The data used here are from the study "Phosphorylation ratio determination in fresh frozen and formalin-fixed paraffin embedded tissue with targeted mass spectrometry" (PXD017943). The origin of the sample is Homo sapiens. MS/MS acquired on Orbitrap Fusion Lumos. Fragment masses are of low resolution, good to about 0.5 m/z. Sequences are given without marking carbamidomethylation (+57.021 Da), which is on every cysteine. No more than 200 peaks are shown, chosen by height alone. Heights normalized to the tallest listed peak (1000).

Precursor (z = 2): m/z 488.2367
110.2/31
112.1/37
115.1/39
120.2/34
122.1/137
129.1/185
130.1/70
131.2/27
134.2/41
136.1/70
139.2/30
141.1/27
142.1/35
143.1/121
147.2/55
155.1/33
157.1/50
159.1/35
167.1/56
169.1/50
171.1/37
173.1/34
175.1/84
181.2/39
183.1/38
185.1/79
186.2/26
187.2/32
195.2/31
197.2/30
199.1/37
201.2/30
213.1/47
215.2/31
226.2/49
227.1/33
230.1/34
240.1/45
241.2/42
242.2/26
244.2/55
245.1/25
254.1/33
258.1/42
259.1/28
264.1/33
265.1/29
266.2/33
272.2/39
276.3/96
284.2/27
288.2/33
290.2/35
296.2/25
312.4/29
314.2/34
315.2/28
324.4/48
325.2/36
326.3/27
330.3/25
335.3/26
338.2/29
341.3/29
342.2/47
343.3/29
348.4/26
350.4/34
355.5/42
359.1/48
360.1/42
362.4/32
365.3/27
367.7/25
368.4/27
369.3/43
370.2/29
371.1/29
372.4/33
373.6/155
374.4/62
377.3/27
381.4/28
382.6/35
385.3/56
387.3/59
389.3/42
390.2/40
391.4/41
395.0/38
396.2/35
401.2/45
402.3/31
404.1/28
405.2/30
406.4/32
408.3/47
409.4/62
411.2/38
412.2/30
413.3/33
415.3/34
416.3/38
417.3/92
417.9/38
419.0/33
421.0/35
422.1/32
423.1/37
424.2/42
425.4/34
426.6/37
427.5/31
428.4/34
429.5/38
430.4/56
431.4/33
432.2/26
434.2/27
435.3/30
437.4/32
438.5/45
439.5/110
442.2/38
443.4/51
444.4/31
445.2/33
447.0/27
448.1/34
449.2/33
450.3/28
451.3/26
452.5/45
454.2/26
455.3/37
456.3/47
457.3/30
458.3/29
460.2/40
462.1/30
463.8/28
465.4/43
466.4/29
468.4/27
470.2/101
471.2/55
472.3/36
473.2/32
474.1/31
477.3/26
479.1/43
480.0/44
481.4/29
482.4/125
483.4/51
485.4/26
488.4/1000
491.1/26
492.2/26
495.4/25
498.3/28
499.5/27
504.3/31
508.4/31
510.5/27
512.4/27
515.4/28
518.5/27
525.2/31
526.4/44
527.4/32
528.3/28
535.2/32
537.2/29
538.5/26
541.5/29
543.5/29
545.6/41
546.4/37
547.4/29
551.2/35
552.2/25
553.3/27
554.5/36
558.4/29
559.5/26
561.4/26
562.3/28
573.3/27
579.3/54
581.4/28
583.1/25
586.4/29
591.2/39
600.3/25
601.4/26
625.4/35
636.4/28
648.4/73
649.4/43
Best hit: AASPS(+79.97)PPLR
Est. probability: 99%
Theoretical neutral mass: 974.4586 Da | Explained intensity: 9% | From protein: Transmembrane protein 200C (TMEM200C, A6NKL6) | Measured neutral mass: 974.459 Da
Ions assigned:
175.1	y1+
288.2	y2+
385.3	y3+
482.4	y4+
417.3	y7++
143.1	b2+
230.1	b3+
591.2	b6+
648.4	y6-H3PO4+
439.5	parent-H3PO4++
483.4	y4+ 13C